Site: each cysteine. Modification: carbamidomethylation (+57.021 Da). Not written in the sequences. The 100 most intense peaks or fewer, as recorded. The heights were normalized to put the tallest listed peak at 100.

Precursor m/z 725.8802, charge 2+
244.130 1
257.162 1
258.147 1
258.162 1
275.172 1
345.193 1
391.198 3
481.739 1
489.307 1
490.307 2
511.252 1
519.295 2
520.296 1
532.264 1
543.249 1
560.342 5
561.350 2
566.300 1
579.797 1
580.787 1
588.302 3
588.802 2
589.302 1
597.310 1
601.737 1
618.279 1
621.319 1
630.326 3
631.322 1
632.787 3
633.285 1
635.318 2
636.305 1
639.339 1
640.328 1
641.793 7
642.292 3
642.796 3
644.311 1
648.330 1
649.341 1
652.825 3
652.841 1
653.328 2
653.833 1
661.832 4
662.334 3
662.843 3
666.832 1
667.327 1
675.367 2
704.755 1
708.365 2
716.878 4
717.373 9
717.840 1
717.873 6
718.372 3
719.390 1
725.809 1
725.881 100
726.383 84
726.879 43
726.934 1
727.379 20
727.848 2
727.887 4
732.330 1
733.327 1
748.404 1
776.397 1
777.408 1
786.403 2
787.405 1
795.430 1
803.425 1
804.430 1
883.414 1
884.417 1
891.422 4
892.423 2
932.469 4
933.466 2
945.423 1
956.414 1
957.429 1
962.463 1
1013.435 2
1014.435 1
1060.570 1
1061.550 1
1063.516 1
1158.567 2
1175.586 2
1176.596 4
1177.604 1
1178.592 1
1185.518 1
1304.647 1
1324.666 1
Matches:
  KFDKEQDATLQK: 0.99
Chemical formula: C63H103N17O22 | Monoisotopic mass: 1449.7464 Da | Intensity explained: 86% | Cleavages seen: 11 of 11 | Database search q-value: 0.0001 | Neutral mass: 1449.746 Da | Residues the ladder does not order: none
Peak assignments: 725.88 is precursor++ | 726.38 is precursor++ 13C | 726.88 is precursor++ 13C2 | 727.38 is precursor++ 13C3 | 717.37 is precursor-NH3++ | 717.87 is precursor-NH3++ 13C | 560.34 is y5 | 661.83 is y11++ | 1176.60 is b10 | 932.47 is y8 | 716.88 is precursor-H2O++ | 891.42 is b7 | 652.83 is b11++ | 588.30 is y10++ | 662.33 is y11++ 13C | 630.33 is b5-H2O | 391.20 is b3 | 718.37 is precursor-NH3++ 13C2 | 561.35 is y5 13C | 519.30 is b4 | 786.40 is y7-NH3 | 675.37 is y6 | 653.33 is b11++ 13C | 933.47 is y8 13C | 1175.59 is y10 | 892.42 is b7 13C | 1158.57 is b10-H2O | 588.80 is y10++ 13C | 776.40 is b6 | 1063.52 is b9 | 962.46 is b8 | 489.31 is y4 | 579.80 is b10-H2O++ | 532.26 is b9++ | 803.43 is y7 | 257.16 is y2-H2O | 1177.60 is b10 13C | 258.15 is y2-NH3 | 520.30 is b4 13C | 945.42 is b8-NH3 | 1060.57 is y9 | 787.41 is y7-NH3 13C | 777.41 is b6 13C | 589.30 is y10++ 13C2 | 481.74 is b8++ | 258.16 is b2-H2O | 631.32 is b5-NH3 | 275.17 is y2 | 1304.65 is b11 | 644.31 is b11-NH3++ | 653.83 is b11++ 13C2 | 244.13 is internal DK | 648.33 is b5 | 748.40 is a6

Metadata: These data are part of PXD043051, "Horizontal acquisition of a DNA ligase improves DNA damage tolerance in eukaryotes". Organism of origin: Adineta vaga. Soluble protein extraction by Dounce lysis, dialysis, FASP tryptic digestion, nanoUHPLC (C18 25 cm) on timsTOF Pro (Bruker) nanoLC-MS/MS. Recorded for this sample: material: whole animal soluble protein extract. Enzymatic digestion was performed using trypsin. Instrument of acquisition: timsTOF Pro.